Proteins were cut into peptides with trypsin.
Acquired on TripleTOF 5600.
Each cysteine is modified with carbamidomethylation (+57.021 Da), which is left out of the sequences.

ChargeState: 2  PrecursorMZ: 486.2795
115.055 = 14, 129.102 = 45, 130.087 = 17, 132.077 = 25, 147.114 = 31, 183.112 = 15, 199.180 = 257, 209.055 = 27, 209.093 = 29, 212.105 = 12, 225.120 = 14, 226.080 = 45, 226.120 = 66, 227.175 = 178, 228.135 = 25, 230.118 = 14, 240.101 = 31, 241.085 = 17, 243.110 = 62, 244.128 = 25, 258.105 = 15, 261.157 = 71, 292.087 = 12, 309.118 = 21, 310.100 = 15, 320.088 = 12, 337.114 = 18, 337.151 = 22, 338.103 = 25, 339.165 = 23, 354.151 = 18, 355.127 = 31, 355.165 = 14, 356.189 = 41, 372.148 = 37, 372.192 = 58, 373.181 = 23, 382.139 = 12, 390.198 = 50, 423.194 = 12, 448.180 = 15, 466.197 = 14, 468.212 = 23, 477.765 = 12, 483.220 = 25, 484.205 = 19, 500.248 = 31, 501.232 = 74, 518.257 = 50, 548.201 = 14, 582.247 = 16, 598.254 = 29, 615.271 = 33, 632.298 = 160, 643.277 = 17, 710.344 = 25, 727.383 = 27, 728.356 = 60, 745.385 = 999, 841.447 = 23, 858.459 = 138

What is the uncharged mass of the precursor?
970.544 Da, from (m/z − 1.00728) × 2.

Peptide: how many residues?
8 residues long.

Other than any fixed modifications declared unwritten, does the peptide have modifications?
None to report.

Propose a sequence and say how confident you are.
IILNQENK
Estimated confidence: firm
Competing matches: none close

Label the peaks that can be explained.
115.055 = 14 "?", 129.102 = 45 "y1-18", 130.087 = 17 "y1-17", 132.077 = 25 "?", 147.114 = 31 "y1", 183.112 = 15 "?", 199.180 = 257 "a2", 209.055 = 27 "?", 209.093 = 29 "?", 212.105 = 12 "?", 225.120 = 14 "?", 226.080 = 45 "?", 226.120 = 66 "?", 227.175 = 178 "b2", 228.135 = 25 "int(LN)", 230.118 = 14 "?", 240.101 = 31 "?", 241.085 = 17 "?", 243.110 = 62 "int(NQ)", 244.128 = 25 "y2-17", 258.105 = 15 "?", 261.157 = 71 "y2", 292.087 = 12 "?", 309.118 = 21 "?", 310.100 = 15 "?", 320.088 = 12 "?", 337.114 = 18 "?", 337.151 = 22 "?", 338.103 = 25 "?", 339.165 = 23 "?", 354.151 = 18 "?", 355.127 = 31 "?", 355.165 = 14 "?", 356.189 = 41 "?", 372.148 = 37 "int(NQE)", 372.192 = 58 "y3-18", 373.181 = 23 "?", 382.139 = 12 "?", 390.198 = 50 "y3", 423.194 = 12 "?", 448.180 = 15 "?", 466.197 = 14 "?", 468.212 = 23 "?", 477.765 = 12 "parent-17^2+", 483.220 = 25 "?", 484.205 = 19 "?", 500.248 = 31 "y4-18", 501.232 = 74 "y4-17", 518.257 = 50 "y4", 548.201 = 14 "?", 582.247 = 16 "?", 598.254 = 29 "?", 615.271 = 33 "y5-17", 632.298 = 160 "y5", 643.277 = 17 "?", 710.344 = 25 "?", 727.383 = 27 "y6-18", 728.356 = 60 "y6-17", 745.385 = 999 "y6", 841.447 = 23 "y7-17", 858.459 = 138 "y7"